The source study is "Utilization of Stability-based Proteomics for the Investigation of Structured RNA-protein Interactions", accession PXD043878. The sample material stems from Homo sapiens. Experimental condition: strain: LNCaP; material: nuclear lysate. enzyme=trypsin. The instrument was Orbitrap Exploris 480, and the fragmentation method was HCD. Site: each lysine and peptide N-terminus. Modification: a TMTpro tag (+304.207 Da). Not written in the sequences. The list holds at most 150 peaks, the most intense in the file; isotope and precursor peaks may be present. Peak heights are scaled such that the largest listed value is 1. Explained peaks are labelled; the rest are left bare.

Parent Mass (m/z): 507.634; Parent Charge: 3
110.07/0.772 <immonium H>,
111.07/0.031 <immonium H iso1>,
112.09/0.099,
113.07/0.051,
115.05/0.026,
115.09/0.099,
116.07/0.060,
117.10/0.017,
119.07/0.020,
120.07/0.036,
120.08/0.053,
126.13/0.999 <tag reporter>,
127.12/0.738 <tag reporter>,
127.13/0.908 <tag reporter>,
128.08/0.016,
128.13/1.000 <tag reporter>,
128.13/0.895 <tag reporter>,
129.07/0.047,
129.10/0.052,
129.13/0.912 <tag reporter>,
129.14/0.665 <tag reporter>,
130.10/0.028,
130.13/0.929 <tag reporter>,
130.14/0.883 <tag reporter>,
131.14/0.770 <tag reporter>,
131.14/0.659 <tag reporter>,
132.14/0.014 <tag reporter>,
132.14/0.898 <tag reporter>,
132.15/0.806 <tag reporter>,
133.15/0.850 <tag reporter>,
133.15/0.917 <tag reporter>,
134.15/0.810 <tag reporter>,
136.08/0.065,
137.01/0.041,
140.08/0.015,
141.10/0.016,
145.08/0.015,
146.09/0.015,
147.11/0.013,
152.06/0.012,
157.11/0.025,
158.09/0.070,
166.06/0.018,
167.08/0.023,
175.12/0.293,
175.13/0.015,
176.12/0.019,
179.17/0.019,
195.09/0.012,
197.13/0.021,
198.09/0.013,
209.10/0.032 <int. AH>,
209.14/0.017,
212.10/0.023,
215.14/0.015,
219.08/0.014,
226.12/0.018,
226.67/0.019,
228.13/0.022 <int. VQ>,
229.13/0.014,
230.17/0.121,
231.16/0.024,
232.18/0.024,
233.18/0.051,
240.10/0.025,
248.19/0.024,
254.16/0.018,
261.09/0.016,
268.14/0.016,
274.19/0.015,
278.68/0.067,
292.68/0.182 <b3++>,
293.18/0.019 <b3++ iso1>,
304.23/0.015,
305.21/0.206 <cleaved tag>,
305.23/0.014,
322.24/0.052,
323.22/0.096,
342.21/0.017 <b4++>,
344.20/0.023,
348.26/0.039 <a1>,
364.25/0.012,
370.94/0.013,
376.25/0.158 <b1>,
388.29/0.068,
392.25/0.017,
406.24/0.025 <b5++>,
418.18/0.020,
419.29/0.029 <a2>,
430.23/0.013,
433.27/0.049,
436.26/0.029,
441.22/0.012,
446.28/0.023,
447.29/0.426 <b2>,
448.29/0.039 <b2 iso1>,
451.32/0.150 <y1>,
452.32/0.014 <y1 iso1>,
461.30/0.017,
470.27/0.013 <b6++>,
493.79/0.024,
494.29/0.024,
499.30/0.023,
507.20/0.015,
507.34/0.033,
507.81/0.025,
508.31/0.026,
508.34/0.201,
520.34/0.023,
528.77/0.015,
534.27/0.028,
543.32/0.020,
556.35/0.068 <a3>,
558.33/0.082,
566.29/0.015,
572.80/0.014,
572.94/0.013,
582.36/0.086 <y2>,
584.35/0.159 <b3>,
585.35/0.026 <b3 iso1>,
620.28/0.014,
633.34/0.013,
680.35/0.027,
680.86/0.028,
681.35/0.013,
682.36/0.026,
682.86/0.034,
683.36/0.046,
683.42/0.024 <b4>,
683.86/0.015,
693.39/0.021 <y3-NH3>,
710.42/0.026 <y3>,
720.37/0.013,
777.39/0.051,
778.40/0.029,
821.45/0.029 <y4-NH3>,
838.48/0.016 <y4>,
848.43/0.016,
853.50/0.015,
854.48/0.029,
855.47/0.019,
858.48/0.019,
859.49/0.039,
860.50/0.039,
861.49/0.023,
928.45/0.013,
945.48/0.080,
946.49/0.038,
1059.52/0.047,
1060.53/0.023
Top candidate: AAHVQQMK
Est. probability: 0.99
Mods: only the fixed ones
Chemical formula: C54[13C]14H115N15[15N]4O17S
Bond coverage: 7 of 7
Source protein: Protein unc-13 homolog B (UNC13B, O14795)
Location: 578-585
Organism: Homo sapiens
Neutral mass: 1519.880 Da